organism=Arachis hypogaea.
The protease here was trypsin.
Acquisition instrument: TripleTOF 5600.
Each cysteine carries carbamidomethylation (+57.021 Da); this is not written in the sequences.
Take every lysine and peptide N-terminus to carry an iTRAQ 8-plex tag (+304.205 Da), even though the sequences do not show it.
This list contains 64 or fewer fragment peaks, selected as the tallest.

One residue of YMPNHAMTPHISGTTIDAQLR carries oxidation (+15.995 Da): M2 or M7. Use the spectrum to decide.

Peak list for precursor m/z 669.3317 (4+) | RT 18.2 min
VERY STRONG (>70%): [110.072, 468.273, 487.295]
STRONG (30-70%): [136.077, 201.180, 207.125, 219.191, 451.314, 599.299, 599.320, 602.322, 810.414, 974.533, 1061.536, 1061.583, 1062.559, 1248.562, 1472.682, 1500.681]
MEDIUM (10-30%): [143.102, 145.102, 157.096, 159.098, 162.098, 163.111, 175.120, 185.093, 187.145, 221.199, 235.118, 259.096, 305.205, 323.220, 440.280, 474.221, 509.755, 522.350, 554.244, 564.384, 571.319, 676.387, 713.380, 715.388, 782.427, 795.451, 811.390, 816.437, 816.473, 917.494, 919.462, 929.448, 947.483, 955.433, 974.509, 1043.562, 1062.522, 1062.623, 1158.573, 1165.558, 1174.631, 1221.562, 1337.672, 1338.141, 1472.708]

Localization to M7 is in line with b2 at 599.320, b4 at 810.414 and b5 at 947.483; localization to M2 is not. It sits on M7: YMPNHAM(+15.99)TPHISGTTIDAQLR.

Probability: 0.99
Labelled peaks: 110.072 imm. H, 136.077 imm. Y, 175.120 y1, 207.125 PH-CO internal, 235.118 PH internal, 440.280 a1, 468.273 b1, 487.295 y4, 509.755 b6^2+, 571.319 a2, 599.320 b2, 602.322 y5, 810.414 b4, 816.473 y7, 917.494 y8, 929.448 b5-H2O, 947.483 b5, 974.533 y9, 1043.562 y10-H2O, 1165.558 b7, 1174.631 y11, 1248.562 b8-H2O, 1337.672 parent^2+, 1472.708 a10, 1500.681 b10